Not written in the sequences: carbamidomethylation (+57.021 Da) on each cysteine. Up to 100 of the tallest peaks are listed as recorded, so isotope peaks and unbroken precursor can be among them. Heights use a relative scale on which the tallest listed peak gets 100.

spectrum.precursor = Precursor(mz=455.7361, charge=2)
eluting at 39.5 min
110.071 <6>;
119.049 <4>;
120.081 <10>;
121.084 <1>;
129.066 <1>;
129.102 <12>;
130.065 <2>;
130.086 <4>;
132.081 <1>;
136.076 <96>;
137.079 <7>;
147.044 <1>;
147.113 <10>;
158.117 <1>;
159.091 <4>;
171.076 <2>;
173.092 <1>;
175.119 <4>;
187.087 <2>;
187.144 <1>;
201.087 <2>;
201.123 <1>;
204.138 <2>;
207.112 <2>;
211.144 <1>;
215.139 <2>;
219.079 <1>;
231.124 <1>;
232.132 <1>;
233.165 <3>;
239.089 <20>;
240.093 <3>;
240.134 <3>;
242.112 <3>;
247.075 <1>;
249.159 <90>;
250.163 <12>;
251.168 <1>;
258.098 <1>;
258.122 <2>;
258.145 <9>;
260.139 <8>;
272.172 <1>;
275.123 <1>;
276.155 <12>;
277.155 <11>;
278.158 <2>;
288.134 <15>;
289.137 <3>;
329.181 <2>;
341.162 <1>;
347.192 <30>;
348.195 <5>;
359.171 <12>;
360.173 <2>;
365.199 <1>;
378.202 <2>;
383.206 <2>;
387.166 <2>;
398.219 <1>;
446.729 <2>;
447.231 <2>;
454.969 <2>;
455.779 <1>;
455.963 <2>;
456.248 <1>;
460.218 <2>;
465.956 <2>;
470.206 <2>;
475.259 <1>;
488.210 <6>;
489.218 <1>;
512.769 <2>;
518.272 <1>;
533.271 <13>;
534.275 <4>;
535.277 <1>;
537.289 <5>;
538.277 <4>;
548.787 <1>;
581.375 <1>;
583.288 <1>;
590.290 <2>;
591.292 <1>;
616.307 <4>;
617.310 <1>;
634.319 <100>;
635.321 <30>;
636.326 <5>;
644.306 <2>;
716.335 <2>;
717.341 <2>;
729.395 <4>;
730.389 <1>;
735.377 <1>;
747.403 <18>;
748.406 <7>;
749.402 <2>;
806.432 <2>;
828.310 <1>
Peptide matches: {"YITWAEK": "confident, 99%"}
Mods: none
Calculated mass: 909.4596 Da
Error: -2.2 ppm
Explained intensity: 82%
Backbone bonds with an ion: 6 of 6
Precursor neutral mass: 909.458 Da
Peak labels:
m/z 129.102: y1-H2O
m/z 130.086: y1-NH3
m/z 136.076: imm. Y
m/z 137.079: imm. Y iso1
m/z 147.113: y1
m/z 159.091: imm. W
m/z 173.092: int AE-CO
m/z 187.144: int IT-CO
m/z 201.087: int AE
m/z 215.139: int IT
m/z 249.159: a2
m/z 250.163: a2 iso1
m/z 251.168: a2 iso2
m/z 258.122: int WA
m/z 258.145: y2-H2O
m/z 260.139: int TW-CO
m/z 276.155: y2
m/z 277.155: b2
m/z 278.158: b2 iso1
m/z 288.134: int TW
m/z 289.137: int TW iso1
m/z 329.181: y3-H2O
m/z 341.162: int TWA-H2O
m/z 347.192: y3
m/z 348.195: y3 iso1
m/z 359.171: int TWA
m/z 360.173: int TWA iso1
m/z 365.199: y6-H2O++
m/z 378.202: b3
m/z 387.166: int WAE
m/z 446.729: p-H2O++
m/z 447.231: p-H2O++ iso1
m/z 488.210: int TWAE
m/z 489.218: int TWAE iso1
m/z 533.271: y4
m/z 534.275: y4 iso1
m/z 535.277: y4 iso2
m/z 616.307: y5-H2O
m/z 617.310: y5-H2O iso1
m/z 634.319: y5
m/z 635.321: y5 iso1
m/z 636.326: y5 iso2
m/z 729.395: y6-H2O
m/z 747.403: y6
m/z 748.406: y6 iso1
m/z 749.402: y6 iso2

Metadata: Species: Homo sapiens. Which fragmentation method? HCD.